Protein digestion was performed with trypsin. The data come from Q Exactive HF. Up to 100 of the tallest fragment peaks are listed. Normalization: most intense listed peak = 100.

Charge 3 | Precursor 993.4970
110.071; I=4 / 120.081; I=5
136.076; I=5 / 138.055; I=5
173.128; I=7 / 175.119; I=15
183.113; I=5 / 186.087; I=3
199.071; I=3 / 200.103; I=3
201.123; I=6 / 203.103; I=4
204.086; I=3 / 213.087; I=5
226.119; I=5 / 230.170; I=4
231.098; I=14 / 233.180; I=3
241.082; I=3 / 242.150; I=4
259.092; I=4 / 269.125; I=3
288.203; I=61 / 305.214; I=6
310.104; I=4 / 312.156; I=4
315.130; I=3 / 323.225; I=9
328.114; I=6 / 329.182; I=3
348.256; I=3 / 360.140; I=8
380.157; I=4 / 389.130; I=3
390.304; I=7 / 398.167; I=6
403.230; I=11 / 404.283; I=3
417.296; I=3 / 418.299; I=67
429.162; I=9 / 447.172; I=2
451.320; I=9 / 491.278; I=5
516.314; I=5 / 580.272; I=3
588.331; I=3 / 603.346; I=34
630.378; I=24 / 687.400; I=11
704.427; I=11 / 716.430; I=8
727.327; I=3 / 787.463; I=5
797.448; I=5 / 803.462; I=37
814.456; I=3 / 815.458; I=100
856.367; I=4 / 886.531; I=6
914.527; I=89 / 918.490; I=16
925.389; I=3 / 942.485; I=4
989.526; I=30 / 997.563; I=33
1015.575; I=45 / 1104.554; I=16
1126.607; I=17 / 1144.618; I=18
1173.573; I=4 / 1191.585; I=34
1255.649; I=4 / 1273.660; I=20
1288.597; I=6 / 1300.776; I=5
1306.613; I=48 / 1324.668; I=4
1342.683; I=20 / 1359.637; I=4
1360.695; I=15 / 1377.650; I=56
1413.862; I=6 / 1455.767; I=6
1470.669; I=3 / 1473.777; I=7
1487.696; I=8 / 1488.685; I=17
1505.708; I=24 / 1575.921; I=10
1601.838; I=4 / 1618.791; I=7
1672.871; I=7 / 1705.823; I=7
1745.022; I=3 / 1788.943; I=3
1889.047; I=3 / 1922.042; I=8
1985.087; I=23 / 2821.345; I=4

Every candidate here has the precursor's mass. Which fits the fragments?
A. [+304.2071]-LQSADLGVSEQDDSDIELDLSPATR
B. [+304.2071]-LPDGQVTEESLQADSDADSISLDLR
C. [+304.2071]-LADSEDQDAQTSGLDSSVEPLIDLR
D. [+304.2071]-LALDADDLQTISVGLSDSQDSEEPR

Final answer: B, [+304.2071]-LPDGQVTEESLQADSDADSISLDLR. The counts of b and y ions that match are 4 for A, 28 for B, 7 for C and 2 for D.

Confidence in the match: 99%
Peaks accounted for:
175.119  y1
288.203  y2
403.230  y3
516.314  y4
603.346  y5
716.430  y6
803.462  y7
918.490  y8
989.526  y9
1104.554  y10
1191.585  y11
1306.613  y12
1377.650  y13
1505.708  y14
1618.791  y15
1705.823  y16
418.299  b1
630.378  b3
687.400  b4
815.458  b5
914.527  b6
1015.575  b7
1144.618  b8
1273.660  b9
1360.695  b10
1473.777  b11
1601.838  b12
1672.871  b13
1173.573  y11-H2O
1288.597  y12-H2O
1359.637  y13-H2O
1487.696  y14-H2O
1488.685  y14-NH3
797.448  b5-H2O
997.563  b7-H2O
1126.607  b8-H2O
1255.649  b9-H2O
1342.683  b10-H2O
1455.767  b11-H2O
390.304  a1
787.463  a5
886.531  a6
173.128  int VT-CO
183.113  int VT-H2O
186.087  int GQ
200.103  int QA
201.123  int VT
203.103  int TE-CO
213.087  int PD
231.098  int TE
241.082  int EE-H2O
242.150  int LQ
259.092  int EE
315.130  int QAD
329.182  int QVT
360.140  int TEE
389.130  int ADSD
398.167  int PDGQ
447.172  int TEES
305.214  whole tag